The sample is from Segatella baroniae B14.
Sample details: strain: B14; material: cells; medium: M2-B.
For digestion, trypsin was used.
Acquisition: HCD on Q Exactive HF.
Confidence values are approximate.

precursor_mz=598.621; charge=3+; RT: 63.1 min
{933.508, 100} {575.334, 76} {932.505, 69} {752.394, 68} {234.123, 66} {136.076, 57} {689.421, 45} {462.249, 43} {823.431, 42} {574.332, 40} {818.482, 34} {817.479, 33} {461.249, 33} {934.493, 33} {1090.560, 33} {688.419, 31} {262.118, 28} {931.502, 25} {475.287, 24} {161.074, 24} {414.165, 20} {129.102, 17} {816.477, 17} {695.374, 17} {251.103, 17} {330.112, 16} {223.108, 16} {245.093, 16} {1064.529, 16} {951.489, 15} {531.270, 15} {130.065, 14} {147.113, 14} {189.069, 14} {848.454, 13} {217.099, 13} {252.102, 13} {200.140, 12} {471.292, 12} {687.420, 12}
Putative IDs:
  GMSYYIQQAGGYGSLAK, 0.90
Modified residues: none
Formula: C80H120N20O25S
Monoisotopic mass: 1792.8454 Da
Taxon: Segatella baroniae
Observed mass: 1792.841 Da
Order not fixed by the main ion series: G1-M2, S3-Q7, G11-Y12, G13-A16
Explained peaks: y8 (752.394), Imm-Y (136.076), y9 (823.431), y5 (475.287), a2 (161.074), internal SYY (414.165), y1-H2O (129.102), y7 (695.374), y10 (951.489), y11-H2O^2 (531.270), y1 (147.113), b2 (189.069), y2-H2O (200.140)